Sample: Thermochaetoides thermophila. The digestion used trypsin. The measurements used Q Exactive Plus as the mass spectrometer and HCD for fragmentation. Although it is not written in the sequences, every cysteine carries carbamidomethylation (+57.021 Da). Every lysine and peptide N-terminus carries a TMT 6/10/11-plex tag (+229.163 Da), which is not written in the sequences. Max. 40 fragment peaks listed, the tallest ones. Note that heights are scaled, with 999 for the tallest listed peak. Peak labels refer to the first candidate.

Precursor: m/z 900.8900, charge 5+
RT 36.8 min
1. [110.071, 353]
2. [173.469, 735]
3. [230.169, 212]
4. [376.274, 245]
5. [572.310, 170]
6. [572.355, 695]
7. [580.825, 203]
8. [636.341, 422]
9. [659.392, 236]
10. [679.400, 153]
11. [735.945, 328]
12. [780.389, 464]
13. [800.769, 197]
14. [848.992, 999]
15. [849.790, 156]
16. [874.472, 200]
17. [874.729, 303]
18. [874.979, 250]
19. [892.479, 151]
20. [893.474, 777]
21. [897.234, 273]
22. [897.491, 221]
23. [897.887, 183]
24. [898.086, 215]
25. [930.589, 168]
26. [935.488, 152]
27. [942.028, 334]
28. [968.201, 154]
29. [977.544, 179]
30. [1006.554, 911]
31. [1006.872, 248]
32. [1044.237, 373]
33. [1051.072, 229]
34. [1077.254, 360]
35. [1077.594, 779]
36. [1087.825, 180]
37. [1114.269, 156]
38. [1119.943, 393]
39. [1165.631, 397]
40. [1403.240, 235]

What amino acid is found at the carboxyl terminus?
K, that is, lysine.

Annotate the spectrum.
* 110.07 = immonium H
* 230.17 = whole tag
* 376.27 = y1
* 572.31 = b7++
* 572.36 = y9++
* 636.34 = b8++
* 679.40 = y11++
* 735.95 = y12++
* 780.39 = b4
* 800.77 = b16+++
* 848.99 = y14++
* 849.79 = b17+++
* 892.48 = b19+++
* 893.47 = b5
* 897.49 = prec-NH3^5
* 930.59 = y7
* 935.49 = b20+++
* 942.03 = y16++
* 968.20 = y23+++
* 977.54 = y17++
* 1006.55 = b6
* 1044.24 = y25+++
* 1051.07 = y18++
* 1077.25 = y26+++
* 1077.59 = y26+++ M+1
* 1119.94 = y27+++
* 1165.63 = y28+++

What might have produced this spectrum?
ICYNLIHQVLDKLESDFAGEPELVDGRPTLAATK
Match probability: 99%

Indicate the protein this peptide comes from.
Nucleoporin NUP170 (NUP170, G0S7B6, Chaetomium thermophilum), residues 954 to 987.

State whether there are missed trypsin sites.
1 missed: after K12.

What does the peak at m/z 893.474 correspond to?
Peak m/z 893.474 -> b5: the first 5 residues (ICYNL), charge 1+.

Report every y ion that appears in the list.
y1, y7, y9, y11, y12, y14, y16, y17, y18, y23, y25, y26, y27 and y28.